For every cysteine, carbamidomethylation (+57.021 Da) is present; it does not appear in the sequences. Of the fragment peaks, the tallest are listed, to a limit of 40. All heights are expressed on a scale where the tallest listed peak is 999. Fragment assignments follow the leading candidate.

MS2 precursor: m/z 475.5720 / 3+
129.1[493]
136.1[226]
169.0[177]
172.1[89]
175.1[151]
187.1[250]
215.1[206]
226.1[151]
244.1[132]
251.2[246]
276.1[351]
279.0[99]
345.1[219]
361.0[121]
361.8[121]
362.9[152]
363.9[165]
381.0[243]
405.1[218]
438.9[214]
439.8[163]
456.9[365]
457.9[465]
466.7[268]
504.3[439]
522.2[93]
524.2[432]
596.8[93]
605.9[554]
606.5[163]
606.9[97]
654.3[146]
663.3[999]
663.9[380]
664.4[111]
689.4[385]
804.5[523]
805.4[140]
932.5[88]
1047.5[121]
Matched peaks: 175.1 (y1) | 276.1 (y2) | 405.1 (y3) | 504.3 (y4) | 689.4 (y6) | 345.1 (y6(2+)) | 804.5 (y7) | 932.5 (y8) | 466.7 (y8(2+)) | 1047.5 (y9) | 524.2 (y9(2+)) | 605.9 (y10(2+)) | 663.3 (y11(2+)) | 215.1 (b2) | 457.9 (y8-18(2+)) | 596.8 (y10-18(2+)) | 654.3 (y11-18(2+)) | 187.1 (a2) | 136.1 (immonium Y) | 805.4 (y7 M+1)
Putative IDs:
1) VDYDKDGKVETR: high, 99%
Chemical formula: C60H97N17O23 | Precursor mass error: -0.1 ppm | Share of listed intensity explained: 62% | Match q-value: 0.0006 | Order taken from the database: G7-K8

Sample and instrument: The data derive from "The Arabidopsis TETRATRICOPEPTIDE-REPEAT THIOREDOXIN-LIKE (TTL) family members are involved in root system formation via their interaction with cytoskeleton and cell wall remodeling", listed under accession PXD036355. The sample material stems from Arabidopsis thaliana. Conditions of this sample: material: seedlings (2-week-old); extract: anti-GFP immunoprecipitate. Proteolytic enzyme: trypsin. The measurements were made on Orbitrap Fusion. MS2 resolution: low (0.5 m/z tolerance).